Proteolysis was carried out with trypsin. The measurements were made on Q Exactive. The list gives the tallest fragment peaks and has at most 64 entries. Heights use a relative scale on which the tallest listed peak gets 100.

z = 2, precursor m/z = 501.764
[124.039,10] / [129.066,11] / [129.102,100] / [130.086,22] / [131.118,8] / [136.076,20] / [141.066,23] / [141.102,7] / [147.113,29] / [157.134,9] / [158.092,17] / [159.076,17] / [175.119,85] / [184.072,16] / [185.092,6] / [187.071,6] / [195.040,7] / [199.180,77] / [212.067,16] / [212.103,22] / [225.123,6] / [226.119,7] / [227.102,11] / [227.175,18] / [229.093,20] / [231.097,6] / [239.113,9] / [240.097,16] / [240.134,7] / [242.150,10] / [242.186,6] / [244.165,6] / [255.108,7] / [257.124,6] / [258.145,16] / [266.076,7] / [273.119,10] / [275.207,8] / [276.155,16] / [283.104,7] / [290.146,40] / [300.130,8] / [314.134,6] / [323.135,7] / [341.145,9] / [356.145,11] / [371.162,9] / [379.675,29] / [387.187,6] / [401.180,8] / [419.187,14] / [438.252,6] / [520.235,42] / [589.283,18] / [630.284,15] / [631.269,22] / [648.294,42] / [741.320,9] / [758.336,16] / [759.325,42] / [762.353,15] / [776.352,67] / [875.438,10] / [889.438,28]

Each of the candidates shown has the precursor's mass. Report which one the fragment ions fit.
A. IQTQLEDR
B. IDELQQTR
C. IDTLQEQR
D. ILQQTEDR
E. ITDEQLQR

D. How many b and y ions match? 5 for A, 2 for B, 2 for C, 8 for D and 2 for E.

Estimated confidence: secure
Peak identities: 158.09 y1-17, 175.12 y1, 199.18 a2, 227.18 b2, 231.10 internal-TE, 242.15 internal-LQ, 257.12 internal-QQ, 273.12 y2-17, 290.15 y2, 379.68 y6-18^2+, 401.18 y3-18, 419.19 y3, 520.24 y4, 630.28 y5-18, 631.27 y5-17, 648.29 y5, 758.34 y6-18, 759.33 y6-17, 776.35 y6, 889.44 y7